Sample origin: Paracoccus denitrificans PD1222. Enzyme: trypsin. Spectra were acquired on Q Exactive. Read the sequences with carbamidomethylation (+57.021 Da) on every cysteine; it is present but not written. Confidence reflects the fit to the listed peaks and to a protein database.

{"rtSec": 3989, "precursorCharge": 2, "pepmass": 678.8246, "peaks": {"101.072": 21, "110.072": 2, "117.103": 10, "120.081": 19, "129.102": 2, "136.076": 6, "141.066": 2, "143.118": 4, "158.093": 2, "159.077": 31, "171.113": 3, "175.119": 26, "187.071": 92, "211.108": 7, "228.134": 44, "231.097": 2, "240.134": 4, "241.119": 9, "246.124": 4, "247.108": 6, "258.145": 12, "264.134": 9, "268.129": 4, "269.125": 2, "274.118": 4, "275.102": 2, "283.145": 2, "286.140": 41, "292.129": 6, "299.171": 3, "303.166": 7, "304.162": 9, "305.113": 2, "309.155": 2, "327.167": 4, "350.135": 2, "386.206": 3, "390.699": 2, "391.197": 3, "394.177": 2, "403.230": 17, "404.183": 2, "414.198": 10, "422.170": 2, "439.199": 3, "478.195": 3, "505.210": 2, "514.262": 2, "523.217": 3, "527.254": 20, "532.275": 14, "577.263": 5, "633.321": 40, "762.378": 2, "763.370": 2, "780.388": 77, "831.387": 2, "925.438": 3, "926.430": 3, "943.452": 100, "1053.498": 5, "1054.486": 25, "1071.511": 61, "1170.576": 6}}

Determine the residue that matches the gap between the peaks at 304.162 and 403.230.
The gap comes to 99.068. The residue that fits is valine (V), residue mass 99.068.

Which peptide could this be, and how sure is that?
DAVQYFTEVER - firm

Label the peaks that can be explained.
| m/z | ion |
|---|---|
| 175.12 | y1 |
| 304.16 | y2 |
| 403.23 | y3 |
| 532.28 | y4 |
| 633.32 | y5 |
| 780.39 | y6 |
| 390.70 | y6^2 |
| 943.45 | y7 |
| 1071.51 | y8 |
| 1170.58 | y9 |
| 187.07 | b2 |
| 286.14 | b3 |
| 414.20 | b4 |
| 577.26 | b5 |
| 1053.50 | b9 |
| 158.09 | y1-NH3 |
| 386.21 | y3-NH3 |
| 514.26 | y4-H2O |
| 762.38 | y6-H2O |
| 763.37 | y6-NH3 |
| 925.44 | y7-H2O |
| 926.43 | y7-NH3 |
| 1054.49 | y8-NH3 |
| 527.25 | y8-H2O^2 |
| 268.13 | b3-H2O |
| 159.08 | a2 |
| 258.15 | a3 |
| 143.12 | internal AV-CO |
| 171.11 | internal AV |
| 228.13 | internal VQ |
| 231.10 | internal TE |
| 264.13 | internal QY-CO |
| 292.13 | internal QY |
| 299.17 | internal AVQ |
| 391.20 | internal VQY |
| 439.20 | internal QYF |
| 101.07 | immonium Q |
| 120.08 | immonium F |
| 136.08 | immonium Y |

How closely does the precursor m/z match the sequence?
The expected m/z is 678.8251, making the error -0.8 ppm.

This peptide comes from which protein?
Outer membrane protein assembly factor BamD (bamD, A1BAK5), residues 57 to 67.

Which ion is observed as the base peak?
m/z 943.452, ion y7, the last 7 residues (YFTEVER), charge 1+.